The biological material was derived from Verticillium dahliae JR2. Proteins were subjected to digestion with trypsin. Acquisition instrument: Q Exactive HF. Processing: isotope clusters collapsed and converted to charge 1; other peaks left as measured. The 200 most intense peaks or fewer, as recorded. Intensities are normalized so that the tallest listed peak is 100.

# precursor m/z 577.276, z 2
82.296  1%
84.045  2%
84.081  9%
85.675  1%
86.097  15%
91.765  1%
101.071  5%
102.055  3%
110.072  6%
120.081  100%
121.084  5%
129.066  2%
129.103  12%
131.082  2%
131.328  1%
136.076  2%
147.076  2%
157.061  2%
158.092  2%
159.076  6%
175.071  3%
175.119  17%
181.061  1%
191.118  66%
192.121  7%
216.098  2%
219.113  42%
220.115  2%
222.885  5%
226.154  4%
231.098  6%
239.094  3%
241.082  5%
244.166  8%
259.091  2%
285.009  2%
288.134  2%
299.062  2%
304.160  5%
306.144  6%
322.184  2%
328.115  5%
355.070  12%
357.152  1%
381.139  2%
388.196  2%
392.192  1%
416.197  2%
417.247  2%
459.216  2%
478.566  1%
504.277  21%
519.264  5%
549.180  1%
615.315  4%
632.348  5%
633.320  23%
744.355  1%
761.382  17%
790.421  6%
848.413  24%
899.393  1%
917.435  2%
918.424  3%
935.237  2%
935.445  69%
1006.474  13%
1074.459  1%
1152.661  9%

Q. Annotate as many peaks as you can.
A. 175.119 is y1 +R | 304.160 is y2 +E | 417.247 is y3 +L | 504.277 is y4 +S | 633.320 is y5 +E | 761.382 is y6 +Q | 848.413 is y7 +S | 935.445 is y8 +S | 1006.474 is y9 +A | 219.113 is b2 +FA | 306.144 is b3 +S | 158.092 is y1-NH3 | 615.315 is y5-H2O | 744.355 is y6-NH3 | 416.197 is y7-NH3^2+ | 917.435 is y8-H2O | 918.424 is y8-NH3 | 459.216 is y8-H2O^2+ | 288.134 is b3-H2O | 191.118 is a2 | 131.082 is int. AS-CO | 147.076 is int. SS-CO | 157.061 is int. SS-H2O | 159.076 is int. AS | 175.071 is int. SS | 216.098 is int. SQ | 84.045 is Imm-E-H2O | 86.097 is Imm-L/I | 101.071 is Imm-Q | 102.055 is Imm-E | 120.081 is Imm-F | 121.084 is Imm-F isotope | 192.121 is a2 isotope | 220.115 is b2 isotope

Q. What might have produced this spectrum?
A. {"FASSQESLER": "secure"}

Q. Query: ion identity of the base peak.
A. m/z 120.081 corresponds to Imm-F, i.e. the immonium ion of phenylalanine.

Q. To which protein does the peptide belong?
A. Importin N-terminal domain-containing protein (VDGE_05382, A0A444RU04), residues 888 to 897 (other genes whose proteins hold it: 1).

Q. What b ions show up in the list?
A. b2 and b3.